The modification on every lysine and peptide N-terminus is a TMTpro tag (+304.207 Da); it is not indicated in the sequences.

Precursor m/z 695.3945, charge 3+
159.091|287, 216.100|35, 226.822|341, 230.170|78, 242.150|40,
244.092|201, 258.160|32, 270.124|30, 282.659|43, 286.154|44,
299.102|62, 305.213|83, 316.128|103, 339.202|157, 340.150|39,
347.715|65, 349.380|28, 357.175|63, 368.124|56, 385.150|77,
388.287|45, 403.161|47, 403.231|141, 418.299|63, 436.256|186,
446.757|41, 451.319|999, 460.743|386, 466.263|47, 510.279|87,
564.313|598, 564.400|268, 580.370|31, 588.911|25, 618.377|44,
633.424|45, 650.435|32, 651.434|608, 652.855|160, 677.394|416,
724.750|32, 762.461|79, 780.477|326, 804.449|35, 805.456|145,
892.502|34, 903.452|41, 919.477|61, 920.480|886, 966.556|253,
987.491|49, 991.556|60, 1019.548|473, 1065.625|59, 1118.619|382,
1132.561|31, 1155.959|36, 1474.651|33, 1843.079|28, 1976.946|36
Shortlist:
1) MQLQDVVWESLK - 0.99
Calculated mass: 2083.1633 Da
Precursor mass error: -0.8 ppm
Matched intensity: 74%
Bonds covered: 11 of 11
Protein match: Uncharacterized protein (Bd3529, Q6MHL2)
Location: 1-12
Protein's organism: Bdellovibrio bacteriovorus
Residues whose order the peaks leave open: none
Interpreted peaks:
- 159.091: immonium W
- 242.150: internal QL
- 244.092: internal QD
- 258.160: internal VW-CO
- 286.154: internal VW
- 305.213: cleaved tag
- 316.128: internal WE
- 357.175: internal LQD
- 385.150: internal WES-H2O
- 403.161: internal WES
- 436.256: b1
- 451.319: y1
- 564.313: b2
- 564.400: y2
- 633.424: y3-H2O
- 651.434: y3
- 677.394: b3
- 762.461: y4-H2O
- 780.477: y4
- 805.456: b4
- 903.452: b5-NH3
- 920.480: b5
- 966.556: y5
- 991.556: a6
- 1019.548: b6
- 1065.625: y6
- 1118.619: b7

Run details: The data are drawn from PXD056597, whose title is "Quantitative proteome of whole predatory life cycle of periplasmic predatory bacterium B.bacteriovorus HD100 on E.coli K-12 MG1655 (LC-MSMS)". Species: Bdellovibrio bacteriovorus HD100. Sample conditions: strain: HD100 and K-12 MG1655; material: cell pellet; genotype: wild type; medium: Ca/HEPES buffer. Cleavage enzyme: trypsin. These spectra were measured on Orbitrap Fusion Lumos.